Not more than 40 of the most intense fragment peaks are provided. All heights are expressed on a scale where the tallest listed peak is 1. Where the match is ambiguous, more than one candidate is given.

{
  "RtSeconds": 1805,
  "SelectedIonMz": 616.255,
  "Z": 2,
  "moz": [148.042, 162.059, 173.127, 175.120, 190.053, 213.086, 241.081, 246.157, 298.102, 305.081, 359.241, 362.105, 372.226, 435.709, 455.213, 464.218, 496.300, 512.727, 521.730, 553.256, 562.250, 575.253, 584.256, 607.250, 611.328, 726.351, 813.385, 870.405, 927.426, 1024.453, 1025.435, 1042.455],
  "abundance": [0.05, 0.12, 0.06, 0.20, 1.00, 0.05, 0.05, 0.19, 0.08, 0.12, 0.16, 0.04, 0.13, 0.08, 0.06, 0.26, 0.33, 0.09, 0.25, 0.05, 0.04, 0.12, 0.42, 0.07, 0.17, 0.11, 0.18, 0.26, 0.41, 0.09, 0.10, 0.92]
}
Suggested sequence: [Acetyl]-M[Oxidation]DGGSDDHLAR
Match confidence: 99%
PTMs: acetylation on the N-terminus and oxidation on M1; Calculated mass: 1230.4935 Da; Explained intensity: 92%; Protein match: Adenine phosphoribosyltransferase (RvY_07075-1, A0A1D1V9F3); Location: 1-11; Protein's organism: Ramazzottius varieornatus; Neutral mass: 1230.495 Da; Residues the ladder does not order: none
Assigned peaks:
  175.120 y1
  246.157 y2
  359.241 y3
  496.300 y4
  611.328 y5
  726.351 y6
  813.385 y7
  870.405 y8
  435.709 y8 2+
  927.426 y9
  464.218 y9 2+
  1042.455 y10
  521.730 y10 2+
  190.053 b1
  305.081 b2
  362.105 b3
  455.213 y9-H2O 2+
  1024.453 y10-H2O
  1025.435 y10-NH3
  512.727 y10-H2O 2+
  241.081 b2-CH4SO
  298.102 b3-CH4SO
  162.059 a1
  584.256 precursor-CH4SO 2+
  607.250 precursor-H2O 2+

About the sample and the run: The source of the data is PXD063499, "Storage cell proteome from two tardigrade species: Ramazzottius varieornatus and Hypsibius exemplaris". Organisms in this study: Ramazzottius varieornatus and Hypsibius exemplaris. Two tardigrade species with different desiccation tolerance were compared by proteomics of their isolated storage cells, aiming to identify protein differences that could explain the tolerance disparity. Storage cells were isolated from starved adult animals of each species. Digest: trypsin. Peptides were fragmented with HCD and the spectra were recorded on Orbitrap Exploris 480.